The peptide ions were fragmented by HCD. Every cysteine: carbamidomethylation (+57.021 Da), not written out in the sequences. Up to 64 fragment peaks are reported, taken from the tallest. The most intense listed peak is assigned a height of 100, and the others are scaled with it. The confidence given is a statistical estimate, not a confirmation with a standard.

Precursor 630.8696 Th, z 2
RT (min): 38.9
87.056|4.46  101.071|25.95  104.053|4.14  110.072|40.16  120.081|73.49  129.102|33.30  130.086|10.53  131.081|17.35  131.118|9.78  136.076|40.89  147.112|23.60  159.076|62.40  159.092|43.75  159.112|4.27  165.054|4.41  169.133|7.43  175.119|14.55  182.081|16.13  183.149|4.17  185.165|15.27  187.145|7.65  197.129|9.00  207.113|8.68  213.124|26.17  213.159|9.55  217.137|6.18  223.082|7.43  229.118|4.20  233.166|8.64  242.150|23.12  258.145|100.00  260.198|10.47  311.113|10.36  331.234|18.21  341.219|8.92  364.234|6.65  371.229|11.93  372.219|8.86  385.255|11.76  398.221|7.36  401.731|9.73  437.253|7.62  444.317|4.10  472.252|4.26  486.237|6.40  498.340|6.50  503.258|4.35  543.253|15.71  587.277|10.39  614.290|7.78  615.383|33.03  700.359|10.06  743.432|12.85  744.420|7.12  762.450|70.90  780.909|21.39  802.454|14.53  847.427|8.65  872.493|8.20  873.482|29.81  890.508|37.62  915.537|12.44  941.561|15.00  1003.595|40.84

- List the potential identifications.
  SAVLQFGNIALK
Reliability: 99%

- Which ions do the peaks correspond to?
  b3 at 258.145, immonium F at 120.081, y7 at 762.450, b2 at 159.076, y9 at 1003.595, y8 at 890.508, y1-H2O at 129.102, y6 at 615.383, y8-NH3 at 873.482, immonium Q at 101.071, y1 at 147.112, LQ internal at 242.150, y3 at 331.234, a2 at 131.081, VL-CO internal at 185.165, b4 at 371.229, y1-NH3 at 130.086, y2 at 260.198, VL internal at 213.159, VLQ internal at 341.219, immonium N at 87.056, y4 at 444.317